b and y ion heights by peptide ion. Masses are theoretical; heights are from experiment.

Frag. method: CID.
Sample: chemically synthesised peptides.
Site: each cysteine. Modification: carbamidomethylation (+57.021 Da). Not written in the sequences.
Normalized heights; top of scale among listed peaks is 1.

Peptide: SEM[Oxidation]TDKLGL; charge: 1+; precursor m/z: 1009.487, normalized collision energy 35
364.117 → 0.080 = b3
430.302 → 0.110 = y4
465.165 → 0.040 = b4
545.329 → 0.040 = y5
580.192 → 0.280 = b5
646.377 → 0.050 = y6
708.287 → 0.250 = b6
793.412 → 0.220 = y7
821.371 → 1.000 = b7
878.392 → 0.250 = b8

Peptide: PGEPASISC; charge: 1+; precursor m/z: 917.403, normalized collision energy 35
284.124 → 0.110 = b3
381.177 → 0.060 = b4
452.214 → 0.120 = b5
466.197 → 0.110 = y4
537.234 → 0.020 = y5
539.246 → 0.090 = b6
634.286 → 1.000 = y6
652.330 → 0.300 = b7
739.362 → 0.170 = b8
763.329 → 0.050 = y7
820.351 → 0.020 = y8

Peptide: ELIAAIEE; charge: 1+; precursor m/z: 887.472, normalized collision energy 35
356.218 → 0.030 = b3
390.187 → 0.020 = y3
427.255 → 0.060 = b4
461.224 → 0.070 = y4
498.292 → 0.600 = b5
532.261 → 0.120 = y5
611.376 → 1.000 = b6
645.345 → 0.080 = y6
740.419 → 0.820 = b7

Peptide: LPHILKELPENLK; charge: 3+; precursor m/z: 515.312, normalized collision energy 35
211.144 → 0.071 = b2
300.671 → 0.286 = y5++
416.258 → 0.143 = b7++
472.800 → 0.786 = b8++
503.282 → 0.286 = y4
542.324 → 0.071 = y9++
598.866 → 0.214 = y10++
600.335 → 1.000 = y5
667.396 → 0.929 = y11++
713.419 → 0.071 = y6
715.922 → 0.429 = y12++

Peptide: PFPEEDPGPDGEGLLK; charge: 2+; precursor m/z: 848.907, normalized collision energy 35
430.302 → 0.020 = y4
471.224 → 0.290 = b4
559.345 → 0.020 = y5
600.266 → 0.040 = b5
613.799 → 0.020 = y12++
616.366 → 0.120 = y6
715.293 → 0.310 = b6
726.846 → 1.000 = y14++
731.393 → 0.010 = y7
800.380 → 0.080 = y15++
812.346 → 0.030 = b7
828.446 → 0.030 = y8
869.368 → 0.020 = b8
885.468 → 0.040 = y9
982.520 → 0.810 = y10
1081.447 → 0.070 = b10
1097.547 → 0.090 = y11
1226.590 → 0.050 = y12
1267.511 → 0.020 = b12
1324.533 → 0.010 = b13
1437.617 → 0.010 = b14
1452.685 → 0.120 = y14
1550.701 → 0.020 = b15